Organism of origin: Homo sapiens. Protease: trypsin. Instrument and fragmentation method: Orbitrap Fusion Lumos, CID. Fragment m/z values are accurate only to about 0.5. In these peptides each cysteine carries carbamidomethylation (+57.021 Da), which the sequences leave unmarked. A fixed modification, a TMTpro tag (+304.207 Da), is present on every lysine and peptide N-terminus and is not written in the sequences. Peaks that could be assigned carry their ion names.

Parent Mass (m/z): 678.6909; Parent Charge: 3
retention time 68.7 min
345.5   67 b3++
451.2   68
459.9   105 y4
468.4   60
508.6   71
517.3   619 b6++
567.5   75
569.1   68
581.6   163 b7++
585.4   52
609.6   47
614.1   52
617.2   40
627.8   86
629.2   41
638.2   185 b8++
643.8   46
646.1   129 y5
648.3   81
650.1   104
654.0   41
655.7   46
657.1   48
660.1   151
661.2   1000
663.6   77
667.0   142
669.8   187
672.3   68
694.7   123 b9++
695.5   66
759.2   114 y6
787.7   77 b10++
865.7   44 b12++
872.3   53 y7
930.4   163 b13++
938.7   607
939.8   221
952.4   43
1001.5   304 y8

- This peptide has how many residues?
  The peptide is 14 residues long.

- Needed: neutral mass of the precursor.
  2033.051 Da, i.e. (m/z − 1.00728) × 3.

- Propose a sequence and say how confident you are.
  - NRDVEDEILWVGER [99%]

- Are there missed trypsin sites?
  No cut occurred after R2, so the count is 1.